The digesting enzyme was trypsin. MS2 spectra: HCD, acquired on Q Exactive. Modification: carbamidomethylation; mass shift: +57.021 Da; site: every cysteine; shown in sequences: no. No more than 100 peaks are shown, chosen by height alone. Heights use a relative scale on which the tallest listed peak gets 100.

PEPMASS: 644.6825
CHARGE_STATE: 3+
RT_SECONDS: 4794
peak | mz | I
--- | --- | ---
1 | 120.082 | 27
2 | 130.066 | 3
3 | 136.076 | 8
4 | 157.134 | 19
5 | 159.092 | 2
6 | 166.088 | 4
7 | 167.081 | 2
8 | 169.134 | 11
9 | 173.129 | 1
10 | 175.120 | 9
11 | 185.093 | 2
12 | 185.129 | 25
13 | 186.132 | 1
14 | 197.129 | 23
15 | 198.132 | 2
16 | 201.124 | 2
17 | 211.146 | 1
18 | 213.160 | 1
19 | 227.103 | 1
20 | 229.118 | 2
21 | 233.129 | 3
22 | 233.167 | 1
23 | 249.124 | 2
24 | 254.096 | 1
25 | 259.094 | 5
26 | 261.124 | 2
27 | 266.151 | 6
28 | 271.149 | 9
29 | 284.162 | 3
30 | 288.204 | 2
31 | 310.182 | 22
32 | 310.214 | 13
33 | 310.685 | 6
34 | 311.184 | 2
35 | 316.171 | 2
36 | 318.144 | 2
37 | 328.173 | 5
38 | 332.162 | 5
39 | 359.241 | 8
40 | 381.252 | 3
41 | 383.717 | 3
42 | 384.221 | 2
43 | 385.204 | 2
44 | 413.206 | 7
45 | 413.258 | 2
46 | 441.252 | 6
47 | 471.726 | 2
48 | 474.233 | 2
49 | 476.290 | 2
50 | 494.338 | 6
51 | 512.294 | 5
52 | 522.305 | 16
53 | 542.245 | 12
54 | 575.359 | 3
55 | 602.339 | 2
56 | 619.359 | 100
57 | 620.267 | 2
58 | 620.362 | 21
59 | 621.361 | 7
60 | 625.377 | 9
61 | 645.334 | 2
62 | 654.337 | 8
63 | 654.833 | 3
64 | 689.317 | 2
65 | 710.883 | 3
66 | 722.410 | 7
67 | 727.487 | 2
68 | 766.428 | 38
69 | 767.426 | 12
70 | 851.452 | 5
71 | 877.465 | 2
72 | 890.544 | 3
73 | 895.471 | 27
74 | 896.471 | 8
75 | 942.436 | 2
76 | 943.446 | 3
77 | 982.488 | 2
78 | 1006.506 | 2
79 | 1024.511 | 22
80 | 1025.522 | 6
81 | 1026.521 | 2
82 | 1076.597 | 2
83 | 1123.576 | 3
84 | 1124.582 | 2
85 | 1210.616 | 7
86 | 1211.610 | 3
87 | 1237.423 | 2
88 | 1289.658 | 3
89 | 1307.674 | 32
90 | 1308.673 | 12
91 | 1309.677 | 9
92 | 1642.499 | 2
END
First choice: ALMPVLPSVEEFPYAIR
Conf.: very high, 99%
Monoisotopic mass: 1931.0227 Da | Precursor mass error: +1.6 ppm | Bond coverage: 14 of 16 | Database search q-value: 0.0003 | Neutral mass: 1931.026 Da
Explained peaks: 120.08 = imm. F, 136.08 = imm. Y, 157.13 = a2, 167.08 = internal-PS-H2O, 169.13 = internal-PV-CO, 175.12 = y1, 185.09 = internal-PS, 185.13 = b2, 186.13 = b2 M+1, 197.13 = internal-PV, 198.13 = internal-PV M+1, 201.12 = internal-VE-CO, 211.15 = internal-LP, 213.16 = internal-VL, 229.12 = internal-VE, 233.13 = internal-PY-CO, 259.09 = internal-EE, 261.12 = internal-PY, 266.15 = internal-PSV-H2O, 284.16 = internal-PSV, 288.20 = y2, 310.18 = y5^2+, 310.21 = internal-PVL, 310.69 = y5^2+ M+1, 311.18 = y5^2+ M+2, 316.17 = b3, 328.17 = internal-MPV, 332.16 = internal-PYA, 359.24 = y3, 383.72 = y6^2+, 384.22 = y6^2+ M+1, 413.21 = internal-PSVE, 441.25 = internal-LMPV, 512.29 = b5, 522.31 = y4, 542.25 = internal-PSVEE, 619.36 = y5, 620.36 = y5 M+1, 621.36 = y5 M+2, 625.38 = b6, 654.34 = y11^2+, 654.83 = y11^2+ M+1, 689.32 = internal-PSVEEF, 710.88 = y12^2+, 766.43 = y6, 767.43 = y6 M+1, 877.47 = y7-H2O, 895.47 = y7, 896.47 = y7 M+1, 1006.51 = y8-H2O, 1024.51 = y8, 1025.52 = y8 M+1, 1026.52 = y8 M+2, 1123.58 = y9, 1124.58 = y9 M+1, 1210.62 = y10, 1211.61 = y10 M+1, 1289.66 = y11-H2O, 1307.67 = y11, 1308.67 = y11 M+1, 1309.68 = y11 M+2